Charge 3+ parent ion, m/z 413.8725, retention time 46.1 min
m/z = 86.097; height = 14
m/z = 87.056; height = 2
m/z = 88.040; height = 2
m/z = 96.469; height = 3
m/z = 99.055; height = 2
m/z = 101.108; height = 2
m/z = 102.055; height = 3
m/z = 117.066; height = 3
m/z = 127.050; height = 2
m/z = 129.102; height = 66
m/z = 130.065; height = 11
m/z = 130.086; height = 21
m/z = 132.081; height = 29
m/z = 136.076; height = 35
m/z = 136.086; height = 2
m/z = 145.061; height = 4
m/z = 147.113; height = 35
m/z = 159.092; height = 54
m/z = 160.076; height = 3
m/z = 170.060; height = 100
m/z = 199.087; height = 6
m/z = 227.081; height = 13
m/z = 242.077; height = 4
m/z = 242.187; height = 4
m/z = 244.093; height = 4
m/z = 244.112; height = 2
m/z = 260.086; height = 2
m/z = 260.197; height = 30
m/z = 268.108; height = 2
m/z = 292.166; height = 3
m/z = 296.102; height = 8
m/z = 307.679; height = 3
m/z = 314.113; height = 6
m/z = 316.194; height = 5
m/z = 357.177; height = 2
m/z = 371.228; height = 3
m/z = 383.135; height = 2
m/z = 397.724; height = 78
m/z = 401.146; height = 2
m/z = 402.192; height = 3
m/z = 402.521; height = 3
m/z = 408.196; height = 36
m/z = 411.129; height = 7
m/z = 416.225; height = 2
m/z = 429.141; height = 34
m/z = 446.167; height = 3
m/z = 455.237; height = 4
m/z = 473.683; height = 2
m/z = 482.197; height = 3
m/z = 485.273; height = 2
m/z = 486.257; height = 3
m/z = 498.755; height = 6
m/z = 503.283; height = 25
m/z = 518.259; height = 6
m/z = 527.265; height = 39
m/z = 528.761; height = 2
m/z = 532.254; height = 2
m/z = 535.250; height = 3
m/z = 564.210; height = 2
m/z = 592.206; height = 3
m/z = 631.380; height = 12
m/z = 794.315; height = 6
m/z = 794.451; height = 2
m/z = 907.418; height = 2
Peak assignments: y_1 147.113; y_2 260.197; y_4 503.283; y_5 631.380; y_5 2+ 316.194; y_6 2+ 397.724; y_7 2+ 455.237; y_8 2+ 498.755; y_9 2+ 527.265; b_2 244.112; b_4 446.167; y_1-H2O 129.102; y_1-NH3 130.086; y_2-H2O 242.187; y_3-H2O 371.228; y_4-H2O 485.273; y_4-NH3 486.257; y_5-NH3 2+ 307.679; y_9-H2O 2+ 518.259; b_8-NH3 2+ 482.197; precursor-NH3 3+ 408.196; internal GS-CO 117.066; internal GS-H2O 127.050; internal GS 145.061; internal GSD-H2O 242.077; internal NE 244.093; internal GSD 260.086; internal YK 292.166; internal NEL 357.177; internal YKNE 535.250; imm. L/I 86.097; imm. N 87.056; imm. D 88.040; imm. K 101.108; imm. E 102.055; imm. Y 136.076; imm. W 159.092
Rank 1: WGSDYKNELK, 0.99
Modified residues: none
Molecular formula: C56H82N14O18
Calculated mass: 1238.5932 Da
Precursor mass error: +2.0 ppm
Explained intensity: 67%
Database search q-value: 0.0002
Observed mass: 1238.596 Da
Order not fixed by the main ion series: N7-E8

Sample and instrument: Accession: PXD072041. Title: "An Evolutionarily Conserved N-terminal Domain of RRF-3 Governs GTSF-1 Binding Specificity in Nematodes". Species listed for the study: Caenorhabditis briggsae and Pristionchus pacificus. Sample details: material: whole animals (gravid adults); genotype: wild type; treatment: IgG control (rabbit IgG); time: adult; extract: immunoprecipitation. Proteolytic enzyme: trypsin. MS instrument: Q Exactive Plus | fragmentation: HCD.